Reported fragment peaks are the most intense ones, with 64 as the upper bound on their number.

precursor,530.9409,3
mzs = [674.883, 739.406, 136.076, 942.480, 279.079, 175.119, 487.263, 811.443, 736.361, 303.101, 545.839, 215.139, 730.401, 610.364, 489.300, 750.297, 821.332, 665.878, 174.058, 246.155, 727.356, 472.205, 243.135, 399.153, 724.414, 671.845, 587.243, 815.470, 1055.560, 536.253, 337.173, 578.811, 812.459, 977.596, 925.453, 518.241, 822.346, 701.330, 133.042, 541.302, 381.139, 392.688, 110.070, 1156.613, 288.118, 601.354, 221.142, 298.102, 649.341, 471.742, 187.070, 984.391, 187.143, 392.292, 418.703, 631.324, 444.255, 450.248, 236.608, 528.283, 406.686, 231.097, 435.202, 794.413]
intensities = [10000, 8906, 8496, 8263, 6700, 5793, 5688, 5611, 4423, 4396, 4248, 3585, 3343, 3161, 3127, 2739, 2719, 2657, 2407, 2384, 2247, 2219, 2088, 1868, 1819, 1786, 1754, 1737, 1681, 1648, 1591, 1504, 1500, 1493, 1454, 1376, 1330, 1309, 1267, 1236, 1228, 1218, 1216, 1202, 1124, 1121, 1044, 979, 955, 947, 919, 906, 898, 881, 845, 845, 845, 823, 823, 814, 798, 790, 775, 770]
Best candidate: (me2+4)-SEGETIMSSNMGK(me2+4)R
ID confidence: probable, 90%
Modified residues: a deuterated dimethyl label on the N-terminus and a deuterated dimethyl label on K13; Chemical formula: C63H103[2H]8N19O24S2; Share of listed intensity explained: 30%; Bonds covered: 9 of 13; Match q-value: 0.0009; From protein: Coatomer subunit delta (Arcn1, Q5XJY5); Organism: Mus musculus; Stretches of unproven order: G3-E4, S9-M11, G12-K13
Marked peaks: y1 at 175.119; y3 at 392.292; y6 at 724.414; y7 at 811.443; y8 at 942.480; y8++ at 471.742; y9 at 1055.560; y9++ at 528.283; y10 at 1156.613; y10++ at 578.811; y12++ at 671.845; y13++ at 736.361; b4 at 435.202; b5 at 536.253; b6 at 649.341; y7-NH3 at 794.413; y8-NH3 at 925.453; y13-H2O++ at 727.356; b5-H2O at 518.241; b6-H2O at 631.324; a2 at 221.142; int(GET) at 288.118

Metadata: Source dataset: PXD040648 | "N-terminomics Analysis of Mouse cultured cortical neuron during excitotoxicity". The sample was obtained from Mus musculus. Recorded for this sample: strain: C57BL/6; material: primary cortical neurons (embryonic, 7 days in vitro); medium: neurobasal medium with B27; extract: N-terminal peptide enrichment (TAILS); fraction: fraction 1. Digestion enzyme: trypsin. The spectra come from LTQ Orbitrap, and fragmentation was by HCD.